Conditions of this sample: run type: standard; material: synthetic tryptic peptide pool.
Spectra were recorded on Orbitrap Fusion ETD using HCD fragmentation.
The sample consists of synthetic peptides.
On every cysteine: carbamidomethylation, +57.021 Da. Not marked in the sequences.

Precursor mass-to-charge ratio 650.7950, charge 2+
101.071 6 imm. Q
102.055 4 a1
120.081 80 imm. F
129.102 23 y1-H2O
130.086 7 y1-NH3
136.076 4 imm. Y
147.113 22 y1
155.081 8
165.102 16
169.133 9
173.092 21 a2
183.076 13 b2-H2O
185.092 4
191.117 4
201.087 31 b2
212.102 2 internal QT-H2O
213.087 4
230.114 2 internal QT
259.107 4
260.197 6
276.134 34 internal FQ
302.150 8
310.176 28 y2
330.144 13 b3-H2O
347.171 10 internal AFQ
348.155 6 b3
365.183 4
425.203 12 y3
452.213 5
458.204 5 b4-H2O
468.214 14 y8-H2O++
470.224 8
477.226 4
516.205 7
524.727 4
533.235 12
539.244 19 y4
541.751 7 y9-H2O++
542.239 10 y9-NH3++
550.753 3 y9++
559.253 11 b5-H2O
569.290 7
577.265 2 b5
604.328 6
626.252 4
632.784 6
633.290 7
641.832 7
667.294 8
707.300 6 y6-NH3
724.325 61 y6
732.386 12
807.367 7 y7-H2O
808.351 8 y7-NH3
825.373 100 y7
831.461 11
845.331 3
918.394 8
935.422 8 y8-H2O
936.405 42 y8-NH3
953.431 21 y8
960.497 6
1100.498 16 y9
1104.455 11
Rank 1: EAFQTGQNDYK (very strong)
Mods: none; Molecular formula: C56H81N15O21; Calculated mass: 1299.5731 Da; Error: +1.8 ppm; Bond coverage: 8 of 10; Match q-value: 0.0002; Measured neutral mass: 1299.575 Da; Residues the ladder does not order: E1-A2, G6-Q7